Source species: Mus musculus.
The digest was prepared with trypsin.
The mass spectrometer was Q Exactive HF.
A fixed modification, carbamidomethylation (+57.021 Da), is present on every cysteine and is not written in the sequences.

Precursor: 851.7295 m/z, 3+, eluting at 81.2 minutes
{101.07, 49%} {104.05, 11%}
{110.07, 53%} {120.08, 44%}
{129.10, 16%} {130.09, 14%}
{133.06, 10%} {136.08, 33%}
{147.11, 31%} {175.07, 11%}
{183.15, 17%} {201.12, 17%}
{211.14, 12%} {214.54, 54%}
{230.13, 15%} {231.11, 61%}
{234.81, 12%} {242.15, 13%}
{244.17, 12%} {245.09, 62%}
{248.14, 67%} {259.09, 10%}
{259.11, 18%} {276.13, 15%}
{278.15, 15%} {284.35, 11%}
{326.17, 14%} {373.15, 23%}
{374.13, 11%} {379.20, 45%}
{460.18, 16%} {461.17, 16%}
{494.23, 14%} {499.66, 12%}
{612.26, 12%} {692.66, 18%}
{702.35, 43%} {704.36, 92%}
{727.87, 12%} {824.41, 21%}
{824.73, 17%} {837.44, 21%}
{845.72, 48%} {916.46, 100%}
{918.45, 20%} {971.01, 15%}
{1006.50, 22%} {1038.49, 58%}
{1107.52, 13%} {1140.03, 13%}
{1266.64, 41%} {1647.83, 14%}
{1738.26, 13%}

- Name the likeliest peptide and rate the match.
  QFDSPM(ox)PSPFHGGSFTLPLDTMK (prob. 99%)

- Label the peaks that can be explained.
  101.07 is a1; 104.05 is immonium M; 110.07 is immonium H; 120.08 is immonium F; 129.10 is y1-H2O; 130.09 is y1-NH3; 147.11 is y1; 183.15 is internal-LP-CO; 211.14 is internal-LP; 245.09 is internal-PM(ox); 248.14 is a2; 259.11 is b2-NH3; 276.13 is b2; 278.15 is y2; 326.17 is internal-PLD; 373.15 is b3-H2O; 374.13 is b3-NH3; 379.20 is y3; 460.18 is b4-H2O; 461.17 is b4-NH3; 494.23 is y4; 702.35 is y13²⁺; 704.36 is y6; 824.41 is y15²⁺; 845.72 is prec-H2O³⁺; 916.46 is y17²⁺; 1006.50 is y19-CH4SO²⁺; 1038.49 is y19²⁺; 1266.64 is y12; 1647.83 is y15

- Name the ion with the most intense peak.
  The peak at m/z 916.46 belongs to y17²⁺, i.e. the last 17 residues (PSPFHGGSFTLPLDTMK), charge 2+.

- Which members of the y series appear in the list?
  y1, y2, y3, y4, y6, y12, y13, y15, y17 and y19.